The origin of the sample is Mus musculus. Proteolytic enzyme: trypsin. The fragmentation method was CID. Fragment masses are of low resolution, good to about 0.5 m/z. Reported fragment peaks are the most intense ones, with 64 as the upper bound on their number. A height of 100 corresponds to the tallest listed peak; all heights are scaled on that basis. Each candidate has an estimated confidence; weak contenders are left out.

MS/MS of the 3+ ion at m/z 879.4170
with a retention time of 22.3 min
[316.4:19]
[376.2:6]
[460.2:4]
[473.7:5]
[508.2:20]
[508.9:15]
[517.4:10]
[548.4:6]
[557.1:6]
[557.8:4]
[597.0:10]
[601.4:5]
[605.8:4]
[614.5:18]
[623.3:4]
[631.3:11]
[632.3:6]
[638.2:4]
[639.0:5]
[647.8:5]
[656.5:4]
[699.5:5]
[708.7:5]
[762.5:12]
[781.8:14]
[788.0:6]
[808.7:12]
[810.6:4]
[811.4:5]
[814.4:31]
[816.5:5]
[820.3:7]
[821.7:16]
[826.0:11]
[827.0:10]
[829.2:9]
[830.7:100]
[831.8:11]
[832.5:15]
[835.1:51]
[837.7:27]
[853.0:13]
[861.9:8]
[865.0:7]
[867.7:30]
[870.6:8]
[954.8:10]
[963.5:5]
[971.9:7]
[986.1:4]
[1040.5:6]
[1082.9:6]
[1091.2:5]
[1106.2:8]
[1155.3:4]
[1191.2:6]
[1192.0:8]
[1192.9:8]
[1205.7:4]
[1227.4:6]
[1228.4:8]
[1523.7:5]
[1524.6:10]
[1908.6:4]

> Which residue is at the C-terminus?
K, that is, lysine.

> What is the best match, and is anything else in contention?
#1 (tmt)-VMHTQC(cam)HSTPDS(ph)AEDVRK(tmt) - 90%

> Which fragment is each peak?
316.4: y3²⁺ | 460.2: b2 | 473.7: y6²⁺ | 508.2: y7-H3PO4²⁺ | 557.1: y7²⁺ | 597.0: b3 | 614.5: y8²⁺ or y9-H3PO4²⁺ | 631.3: y3 | 632.3: y3 13C | 762.5: b11²⁺ | 826.0: y12²⁺ or b5 | 832.5: b13-H3PO4²⁺ | 954.8: b15-H3PO4²⁺ | 986.1: b6 | 1106.2: b7-NH3 | 1227.4: y9-H3PO4 | 1228.4: y8

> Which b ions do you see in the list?
b2, b3, b6 and b11.